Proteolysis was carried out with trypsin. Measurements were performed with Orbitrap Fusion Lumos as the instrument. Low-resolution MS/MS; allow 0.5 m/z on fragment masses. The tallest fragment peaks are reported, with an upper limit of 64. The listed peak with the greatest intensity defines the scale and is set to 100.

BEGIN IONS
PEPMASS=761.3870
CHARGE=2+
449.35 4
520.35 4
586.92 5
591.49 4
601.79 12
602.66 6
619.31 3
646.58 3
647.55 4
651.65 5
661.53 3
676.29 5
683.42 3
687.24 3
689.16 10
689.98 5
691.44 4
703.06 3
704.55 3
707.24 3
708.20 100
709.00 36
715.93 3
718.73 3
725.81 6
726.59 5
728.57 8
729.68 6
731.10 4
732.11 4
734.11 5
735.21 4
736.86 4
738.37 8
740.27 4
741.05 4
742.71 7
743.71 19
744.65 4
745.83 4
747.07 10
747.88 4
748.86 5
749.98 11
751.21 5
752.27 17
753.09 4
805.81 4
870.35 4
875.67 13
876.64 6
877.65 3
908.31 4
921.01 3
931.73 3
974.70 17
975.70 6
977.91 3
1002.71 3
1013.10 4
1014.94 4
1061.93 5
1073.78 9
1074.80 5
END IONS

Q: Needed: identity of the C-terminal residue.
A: The residue is lysine (K).

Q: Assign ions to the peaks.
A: b4 = 449.35, y7 = 591.49, b6 = 647.55, y8 = 728.57, prec-H2O++ = 752.27, y9 = 875.67, y9 isotope = 876.64, b8 = 931.73, y10 = 974.70, y10 isotope = 975.70, b9 = 1002.71, y11 = 1073.78, y11 isotope = 1074.80

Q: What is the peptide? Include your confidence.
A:
1) GYEVVVFHATGTGGK, 0.99

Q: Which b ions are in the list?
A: b4, b6, b8 and b9.

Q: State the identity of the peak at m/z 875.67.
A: mz=875.67; ion=y9; description=the last 9 residues (FHATGTGGK), charge 1+